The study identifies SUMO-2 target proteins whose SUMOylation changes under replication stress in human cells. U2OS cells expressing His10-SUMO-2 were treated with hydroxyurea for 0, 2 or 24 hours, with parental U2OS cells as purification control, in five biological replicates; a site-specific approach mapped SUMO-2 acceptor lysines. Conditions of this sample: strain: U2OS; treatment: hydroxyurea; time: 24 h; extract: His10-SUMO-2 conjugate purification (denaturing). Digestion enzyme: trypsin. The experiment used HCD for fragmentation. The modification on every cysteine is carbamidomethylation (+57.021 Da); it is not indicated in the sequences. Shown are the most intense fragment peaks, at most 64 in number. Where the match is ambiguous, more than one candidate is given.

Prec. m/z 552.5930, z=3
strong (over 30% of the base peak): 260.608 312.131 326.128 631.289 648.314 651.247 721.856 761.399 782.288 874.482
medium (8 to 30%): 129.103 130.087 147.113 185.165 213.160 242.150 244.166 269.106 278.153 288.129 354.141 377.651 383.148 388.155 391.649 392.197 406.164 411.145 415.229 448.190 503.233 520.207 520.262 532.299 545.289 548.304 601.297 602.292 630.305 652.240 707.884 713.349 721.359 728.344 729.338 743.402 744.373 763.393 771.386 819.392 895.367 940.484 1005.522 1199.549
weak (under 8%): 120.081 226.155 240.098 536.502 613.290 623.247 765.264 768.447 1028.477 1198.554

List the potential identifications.
HMHNMMLLQQNMK, 0.99

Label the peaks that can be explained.
y1 147.113; y2 278.153; y3 392.197; y5 648.314; y6 761.399; y7 874.482; y8 1005.522; b2 269.106; b3 406.164; b4 520.207; b4²⁺ 260.608; b5 651.247; b5²⁺ 326.128; b6 782.288; b6²⁺ 391.649; b7 895.367; b7²⁺ 448.190; y1-H2O 129.103; y1-NH3 130.087; y4-NH3 503.233; y5-NH3 631.289; y6-NH3 744.373; b3-H2O 388.155; b6-NH3 765.264; int LQ 242.150; int MHN 383.148

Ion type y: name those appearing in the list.
y1, y2, y3, y5, y6, y7 and y8.

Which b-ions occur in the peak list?
b2, b3, b4, b5, b6 and b7.

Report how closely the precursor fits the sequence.
A theoretical m/z of 552.5928 puts the error at +0.4 ppm.